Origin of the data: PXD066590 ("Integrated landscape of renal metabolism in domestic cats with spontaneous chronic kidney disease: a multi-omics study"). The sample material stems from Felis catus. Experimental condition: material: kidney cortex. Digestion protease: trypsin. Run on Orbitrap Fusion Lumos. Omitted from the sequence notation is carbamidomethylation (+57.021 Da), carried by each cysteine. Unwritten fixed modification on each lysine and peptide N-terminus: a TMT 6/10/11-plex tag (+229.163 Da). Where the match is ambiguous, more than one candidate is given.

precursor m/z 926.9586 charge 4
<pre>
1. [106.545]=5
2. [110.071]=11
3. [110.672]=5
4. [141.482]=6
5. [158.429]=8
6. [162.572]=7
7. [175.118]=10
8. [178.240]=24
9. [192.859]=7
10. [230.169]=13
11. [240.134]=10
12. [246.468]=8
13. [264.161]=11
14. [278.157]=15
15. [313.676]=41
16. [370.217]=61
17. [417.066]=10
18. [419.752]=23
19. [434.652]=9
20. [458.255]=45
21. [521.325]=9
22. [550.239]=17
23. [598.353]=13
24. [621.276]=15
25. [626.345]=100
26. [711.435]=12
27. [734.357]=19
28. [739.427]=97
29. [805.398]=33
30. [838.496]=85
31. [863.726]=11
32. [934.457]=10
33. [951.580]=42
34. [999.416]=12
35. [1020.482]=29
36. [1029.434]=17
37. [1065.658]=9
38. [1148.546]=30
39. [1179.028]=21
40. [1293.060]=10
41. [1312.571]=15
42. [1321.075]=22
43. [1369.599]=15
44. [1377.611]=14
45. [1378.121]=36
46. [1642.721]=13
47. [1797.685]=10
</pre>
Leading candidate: NNPAIVIIGNNGQIHYDHQNDGASQALASCQR
Match confidence: 0.99
Mods: only the fixed ones
Theoretical neutral mass: 3703.8076 Da
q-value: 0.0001
Protein match: L-type lectin-like domain-containing protein (LMAN1, A0ABI7XWC2)
Measured neutral mass: 3703.805 Da
Peak assignments:
b4 626.345
b5 739.427
b6 838.496
b2 458.255
b7 951.580
y7 805.398
y11 1148.546
y9 1020.482
y24^2 1321.075
y6 734.357
y4 550.239
y18^2 1029.434
y24-17^2 1312.571
y5 621.276
y13 1377.611
whole tag 230.169
y15 1642.721
a4 598.353
a5 711.435
imm. H 110.071
y1 175.118